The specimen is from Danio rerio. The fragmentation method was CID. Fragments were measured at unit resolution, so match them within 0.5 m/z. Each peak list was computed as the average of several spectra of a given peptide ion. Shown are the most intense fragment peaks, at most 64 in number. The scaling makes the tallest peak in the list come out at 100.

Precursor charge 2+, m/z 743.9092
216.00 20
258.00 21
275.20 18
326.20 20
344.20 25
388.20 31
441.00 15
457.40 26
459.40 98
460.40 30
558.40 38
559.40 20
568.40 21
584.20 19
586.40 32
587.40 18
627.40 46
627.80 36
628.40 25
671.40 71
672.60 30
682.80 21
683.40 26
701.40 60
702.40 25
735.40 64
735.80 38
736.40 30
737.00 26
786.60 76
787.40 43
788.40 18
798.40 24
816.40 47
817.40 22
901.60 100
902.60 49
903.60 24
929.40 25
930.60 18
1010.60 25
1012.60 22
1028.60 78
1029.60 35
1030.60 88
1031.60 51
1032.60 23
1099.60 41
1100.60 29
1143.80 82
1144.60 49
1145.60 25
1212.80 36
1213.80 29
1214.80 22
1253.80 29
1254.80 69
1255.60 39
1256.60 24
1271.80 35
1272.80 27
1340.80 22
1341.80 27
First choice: SKQLEDDLVALQK
Assignment confidence: 0.99
Also possible: n/a
Theoretical neutral mass: 1485.8039 Da
Intensity explained: 69%
Bonds covered: 11 of 12
Protein: Tropomyosin alpha-1 chain (tpma, P13104)
Taxon: Danio rerio
Order not shown by the fragments: S1-K2
Matched peaks: 275.20 y2; 326.20 b3-H2O; 344.20 b3; 388.20 y3; 457.40 b4; 459.40 y4; 460.40 y4 M+1; 558.40 y5; 568.40 b5-H2O; 586.40 b5; 671.40 y6; 672.60 y6 M+1; 683.40 b6-H2O; 701.40 b6; 702.40 b6 M+1; 786.60 y7; 787.40 y7 M+1; 798.40 b7-H2O; 816.40 b7; 817.40 b7 M+1; 901.60 y8; 902.60 y8 M+1; 929.40 b8; 930.60 b8 M+1; 1010.60 b9-H2O; 1012.60 y9-H2O; 1028.60 b9; 1029.60 b9 M+1; 1030.60 y9; 1031.60 y9 M+1; 1099.60 b10; 1100.60 b10 M+1; 1143.80 y10; 1212.80 b11; 1213.80 b11 M+1; 1253.80 y11-H2O; 1271.80 y11; 1272.80 y11 M+1; 1340.80 b12